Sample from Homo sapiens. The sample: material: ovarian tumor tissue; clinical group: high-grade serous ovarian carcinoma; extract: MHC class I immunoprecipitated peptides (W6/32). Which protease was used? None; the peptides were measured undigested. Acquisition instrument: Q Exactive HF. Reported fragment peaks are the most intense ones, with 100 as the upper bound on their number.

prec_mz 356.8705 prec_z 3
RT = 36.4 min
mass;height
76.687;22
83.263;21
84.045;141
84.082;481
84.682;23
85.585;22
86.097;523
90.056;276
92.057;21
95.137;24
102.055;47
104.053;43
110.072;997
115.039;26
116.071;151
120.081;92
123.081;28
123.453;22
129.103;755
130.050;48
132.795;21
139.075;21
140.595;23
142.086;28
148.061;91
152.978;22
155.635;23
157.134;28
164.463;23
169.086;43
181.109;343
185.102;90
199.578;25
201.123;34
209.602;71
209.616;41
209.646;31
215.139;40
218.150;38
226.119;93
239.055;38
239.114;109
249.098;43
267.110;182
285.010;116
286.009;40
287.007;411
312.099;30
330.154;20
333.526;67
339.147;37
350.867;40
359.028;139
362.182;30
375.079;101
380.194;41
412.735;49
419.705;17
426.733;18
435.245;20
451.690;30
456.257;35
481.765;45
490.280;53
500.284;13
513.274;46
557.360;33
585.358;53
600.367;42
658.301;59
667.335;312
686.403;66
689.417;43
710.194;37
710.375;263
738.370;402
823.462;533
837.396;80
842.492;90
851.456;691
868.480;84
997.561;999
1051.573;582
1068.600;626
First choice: HEIMRALKA [99%]
Explained intensity: 51% | Bonds covered: 6 of 8 | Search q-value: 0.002 | Species: Homo sapiens | Precursor neutral mass: 1067.590 Da
Ions assigned:
m/z 84.045: imm E-H2O
m/z 84.082: imm K-NH3
m/z 86.097: imm L/I
m/z 90.056: y1
m/z 102.055: imm E
m/z 104.053: imm M
m/z 110.072: imm H
m/z 201.123: y2-NH3
m/z 218.150: y2
m/z 239.114: a2
m/z 249.098: b2-H2O
m/z 267.110: b2
m/z 350.867: parent-H2O^3
m/z 362.182: b3-H2O
m/z 380.194: b3
m/z 481.765: b8-NH3^2
m/z 490.280: b8^2
m/z 667.335: b5
m/z 689.417: y6
m/z 710.375: a6
m/z 738.370: b6
m/z 823.462: a7
m/z 851.456: b7
m/z 1068.600: parent